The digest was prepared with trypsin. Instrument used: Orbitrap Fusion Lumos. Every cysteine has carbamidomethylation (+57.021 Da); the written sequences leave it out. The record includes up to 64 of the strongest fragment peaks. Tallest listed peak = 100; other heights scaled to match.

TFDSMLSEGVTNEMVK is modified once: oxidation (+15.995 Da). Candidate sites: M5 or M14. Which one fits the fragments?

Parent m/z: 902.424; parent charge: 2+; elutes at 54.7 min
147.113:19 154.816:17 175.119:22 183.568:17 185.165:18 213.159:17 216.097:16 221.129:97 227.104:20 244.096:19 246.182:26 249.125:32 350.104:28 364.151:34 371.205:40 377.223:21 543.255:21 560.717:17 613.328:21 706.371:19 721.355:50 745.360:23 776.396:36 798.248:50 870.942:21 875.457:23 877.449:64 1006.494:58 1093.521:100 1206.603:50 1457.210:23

Modification at M5 explains y8 at 877.449, y9 at 1006.494 and y10 at 1093.521; modification at M14 does not. The site is M5: TFDSM[Oxidation]LSEGVTNEMVK.

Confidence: 0.90
Labelled peaks:
- 147.11: y1
- 216.10: int. TN
- 221.13: a2
- 246.18: y2
- 249.13: b2
- 350.10: int. DSM[Oxidation]
- 364.15: b3
- 377.22: y3
- 721.36: y6
- 877.45: y8
- 1006.49: y9
- 1093.52: y10
- 1206.60: y11